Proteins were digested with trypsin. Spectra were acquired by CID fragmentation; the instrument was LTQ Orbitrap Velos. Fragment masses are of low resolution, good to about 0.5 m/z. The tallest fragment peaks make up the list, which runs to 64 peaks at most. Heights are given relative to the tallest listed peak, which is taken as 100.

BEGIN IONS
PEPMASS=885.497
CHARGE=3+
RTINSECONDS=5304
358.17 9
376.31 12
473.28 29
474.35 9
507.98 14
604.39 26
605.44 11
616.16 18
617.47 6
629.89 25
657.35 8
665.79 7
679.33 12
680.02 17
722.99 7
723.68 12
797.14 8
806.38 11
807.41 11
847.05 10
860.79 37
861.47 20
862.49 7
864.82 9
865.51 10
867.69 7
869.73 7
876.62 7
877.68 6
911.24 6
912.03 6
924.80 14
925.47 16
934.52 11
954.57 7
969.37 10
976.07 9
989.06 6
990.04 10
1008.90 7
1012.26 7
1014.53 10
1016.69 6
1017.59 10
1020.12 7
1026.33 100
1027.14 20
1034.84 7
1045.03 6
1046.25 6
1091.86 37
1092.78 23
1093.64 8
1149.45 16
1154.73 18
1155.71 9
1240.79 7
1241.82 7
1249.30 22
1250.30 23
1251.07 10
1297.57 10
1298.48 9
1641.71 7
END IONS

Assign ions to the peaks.
376.31 = y1 +K[TMT6plex] | 473.28 = y2 +P | 604.39 = y3 +M | 806.38 = y5 +SD | 934.52 = y6 +Q | 1297.57 = y9 +SFE | 1149.45 = y15^2 | 358.17 = b1 +[TMT6plex]-Q | 657.35 = b3 +LW | 1014.53 = b4 +K[TMT6plex] | 507.98 = b4^2 | 629.89 = b6^2 +PF | 679.33 = b7^2 +V | 722.99 = b8^2 +S | 860.79 = b10^2 +FE | 925.47 = b11^2 +Q | 1026.33 = b13^2 +SD | 1091.86 = b14^2 +M | 1240.79 = b6-H2O | 474.35 = y2 isotope | 605.44 = y3 isotope | 1298.48 = y9 isotope

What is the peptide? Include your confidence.
  [TMT6plex]-QLWK[TMT6plex]PFVSFEQSDMPK[TMT6plex] (near certain, 99%)

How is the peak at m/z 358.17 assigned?
The peak at m/z 358.17 is the ion b1, which here means the first residue (Q), charge 1+.

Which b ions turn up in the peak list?
b1, b3, b4, b6, b7, b8, b10, b11, b13 and b14.